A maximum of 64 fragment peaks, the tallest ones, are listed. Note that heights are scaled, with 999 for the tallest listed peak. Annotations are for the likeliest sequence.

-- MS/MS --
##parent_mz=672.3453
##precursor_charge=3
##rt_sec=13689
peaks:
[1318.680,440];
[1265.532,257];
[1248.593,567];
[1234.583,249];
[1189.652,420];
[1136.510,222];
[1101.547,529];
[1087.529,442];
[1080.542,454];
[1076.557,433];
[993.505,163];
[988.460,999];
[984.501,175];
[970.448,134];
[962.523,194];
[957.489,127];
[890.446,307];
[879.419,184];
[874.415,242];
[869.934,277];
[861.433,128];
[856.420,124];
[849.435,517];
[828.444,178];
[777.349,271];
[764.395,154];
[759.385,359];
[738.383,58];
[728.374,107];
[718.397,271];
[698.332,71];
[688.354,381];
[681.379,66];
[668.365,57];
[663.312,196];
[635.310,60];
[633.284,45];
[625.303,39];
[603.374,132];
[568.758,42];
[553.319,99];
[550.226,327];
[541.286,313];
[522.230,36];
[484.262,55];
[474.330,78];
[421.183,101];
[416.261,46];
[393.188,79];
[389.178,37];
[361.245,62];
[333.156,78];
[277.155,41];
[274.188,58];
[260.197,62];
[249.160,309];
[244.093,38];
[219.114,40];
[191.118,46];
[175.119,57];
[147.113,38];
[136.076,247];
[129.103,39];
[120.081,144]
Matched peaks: {"147.113": "y(1)+ +K", "260.197": "y(2)+ +L", "361.245": "y(3)+ +T", "474.330": "y(4)+ +L", "603.374": "y(5)+ +E", "718.397": "y(6)+ +D", "849.435": "y(7)+ +M", "962.523": "y(8)+ +L", "1076.557": "y(9)+ +N", "1189.652": "y(10)+ +I", "1318.680": "y(11)+ +E", "728.374": "y(12)++ +H", "869.934": "y(15)++ +PDA", "277.155": "b(2)+ +YL", "129.103": "y(1)-H2O+", "861.433": "y(15)-NH3++", "249.160": "a(2)+", "421.183": "int. PDAH", "550.226": "int. PDAHE", "663.312": "int. PDAHEI", "136.076": "immonium Y"}
Top hit: YLPDAHEINLMDELTLK (prob. 0.99)
Elemental formula: C90H143N21O29S
Theoretical neutral mass: 2014.0081 Da
Share of listed intensity explained: 35%
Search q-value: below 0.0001
Species: Toxoplasma gondii
Observed mass: 2014.014 Da

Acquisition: Species in the dataset: Homo sapiens and Toxoplasma gondii RH. Recorded for this sample: strain: RH AP2XII-1 mAID / AP2XI-2 mAID; material: infected human foreskin fibroblast cells; genotype: AP2XII-1 and AP2XI-2 conditional double knockdown (auxin-inducible degron); treatment: indole-3-acetic acid (AP2 depletion); time: 48 h; medium: DMEM with 10% fetal bovine serum. Proteins were cut into peptides with trypsin. MS used: Q Exactive HF.